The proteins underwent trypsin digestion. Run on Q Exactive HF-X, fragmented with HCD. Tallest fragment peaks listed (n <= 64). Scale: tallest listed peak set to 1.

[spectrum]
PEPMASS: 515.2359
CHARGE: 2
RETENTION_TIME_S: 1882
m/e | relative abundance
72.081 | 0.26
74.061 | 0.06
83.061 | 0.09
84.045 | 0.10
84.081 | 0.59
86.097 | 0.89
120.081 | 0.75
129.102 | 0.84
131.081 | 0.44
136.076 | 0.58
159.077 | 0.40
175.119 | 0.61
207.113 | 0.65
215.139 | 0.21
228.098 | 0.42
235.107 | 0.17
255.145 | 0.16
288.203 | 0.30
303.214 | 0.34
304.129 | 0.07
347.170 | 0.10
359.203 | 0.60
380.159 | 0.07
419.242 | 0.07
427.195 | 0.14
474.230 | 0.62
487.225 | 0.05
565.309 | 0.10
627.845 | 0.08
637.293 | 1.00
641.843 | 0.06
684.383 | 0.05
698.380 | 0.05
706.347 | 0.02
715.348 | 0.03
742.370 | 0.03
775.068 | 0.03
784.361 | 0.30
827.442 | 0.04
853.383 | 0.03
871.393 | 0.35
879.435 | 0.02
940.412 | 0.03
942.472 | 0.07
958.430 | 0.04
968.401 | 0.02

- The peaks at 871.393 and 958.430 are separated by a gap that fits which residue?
  The two peaks differ by 87.037; this matches serine (S), residue mass 87.032.

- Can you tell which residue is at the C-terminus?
  R (arginine).

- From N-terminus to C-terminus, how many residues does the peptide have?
  Peptide length = 9 residues.

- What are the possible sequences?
    ASSFYDSPR: 99%

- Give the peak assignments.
  imm. F 120.081
a2 131.081
imm. Y 136.076
b2 159.077
y1 175.119
int(SF-CO) 207.113
b3-H2O 228.098
int(SF) 235.107
y2-NH3 255.145
y3 359.203
y7-H2O^2+ 427.195
y4 474.230
y5 637.293
y6 784.361
y7-H2O 853.383
y7 871.393
y8-H2O 940.412
y8 958.430

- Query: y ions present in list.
  y1, y3, y4, y5, y6, y7 and y8.